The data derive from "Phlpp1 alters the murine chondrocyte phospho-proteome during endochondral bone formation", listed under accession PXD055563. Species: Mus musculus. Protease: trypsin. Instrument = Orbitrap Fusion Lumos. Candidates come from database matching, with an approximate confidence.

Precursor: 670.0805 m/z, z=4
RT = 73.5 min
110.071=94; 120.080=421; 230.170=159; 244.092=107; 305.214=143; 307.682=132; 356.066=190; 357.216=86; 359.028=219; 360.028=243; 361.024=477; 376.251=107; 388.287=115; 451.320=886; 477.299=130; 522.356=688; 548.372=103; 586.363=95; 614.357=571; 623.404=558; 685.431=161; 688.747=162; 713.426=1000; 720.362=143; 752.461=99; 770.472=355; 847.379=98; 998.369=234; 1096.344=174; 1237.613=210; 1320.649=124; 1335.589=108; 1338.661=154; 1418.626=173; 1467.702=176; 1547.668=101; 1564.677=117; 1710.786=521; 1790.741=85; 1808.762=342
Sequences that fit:
1. [TMTpro]-ATHVPENS[Phospho]DTEQDVFTAK[TMTpro] 95%
Modified residues: a TMTpro tag on the N-terminus, phosphorylation on S8 and a TMTpro tag on K18
Monoisotopic mass: 2676.2929 Da
Mass error: -0.0 ppm
Intensity explained: 77%
Cleavages seen: 11 of 17
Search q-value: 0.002
Precursor neutral mass: 2676.293 Da
Ion assignments: y1 at 451.320; y2 at 522.356; y3 at 623.404; y4 at 770.472; b1 at 376.251; b2 at 477.299; b3 at 614.357; b3^2+ at 307.682; b4 at 713.426; b4^2+ at 357.216; b9 at 1335.589; b12^2+ at 847.379; b13 at 1808.762; y4-H2O at 752.461; y10-H2O^2+ at 720.362; b9-H3PO4 at 1237.613; b10-H3PO4 at 1338.661; b10-H2O at 1418.626; b11-H3PO4 at 1467.702; b11-H2O at 1547.668; b13-H3PO4 at 1710.786; b13-H2O at 1790.741; a3 at 586.363; a4 at 685.431; int EN at 244.092; imm H at 110.071; imm F at 120.080; whole tag at 305.214